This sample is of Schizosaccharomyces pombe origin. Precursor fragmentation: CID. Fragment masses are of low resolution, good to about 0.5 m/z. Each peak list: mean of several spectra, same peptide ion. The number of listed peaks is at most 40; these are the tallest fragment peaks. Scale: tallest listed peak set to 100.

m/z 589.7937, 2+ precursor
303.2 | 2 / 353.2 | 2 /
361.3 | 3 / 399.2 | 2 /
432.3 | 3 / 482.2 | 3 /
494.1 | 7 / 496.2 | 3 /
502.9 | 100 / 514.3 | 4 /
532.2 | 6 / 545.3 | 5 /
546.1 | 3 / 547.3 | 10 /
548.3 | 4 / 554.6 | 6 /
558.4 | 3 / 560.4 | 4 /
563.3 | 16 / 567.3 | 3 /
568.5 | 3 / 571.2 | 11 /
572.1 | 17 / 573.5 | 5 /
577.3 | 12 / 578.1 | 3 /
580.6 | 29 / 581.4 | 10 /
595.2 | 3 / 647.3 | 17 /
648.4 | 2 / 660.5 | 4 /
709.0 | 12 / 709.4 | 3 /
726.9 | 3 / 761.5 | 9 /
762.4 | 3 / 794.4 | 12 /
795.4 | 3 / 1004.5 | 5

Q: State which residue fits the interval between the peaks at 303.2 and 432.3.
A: Observed difference: 129.1. Matching residue: glutamate (E). Residue mass: 129.0.

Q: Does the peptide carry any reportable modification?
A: No reportable modification.

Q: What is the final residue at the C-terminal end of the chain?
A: Arginine (R)

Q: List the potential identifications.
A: {"SSPLFSQEQR": 0.99}

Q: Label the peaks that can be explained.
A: 502.9 = y8++, 580.6 = precursor-H2O++, 647.3 = y5, 794.4 = y6, 532.2 = b5, 560.4 = y4, 514.3 = b5-H2O, 795.4 = y6 isotope, 432.3 = y3, 648.4 = y5 isotope, 303.2 = y2

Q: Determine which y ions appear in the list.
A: y2, y3, y4, y5, y6 and y8.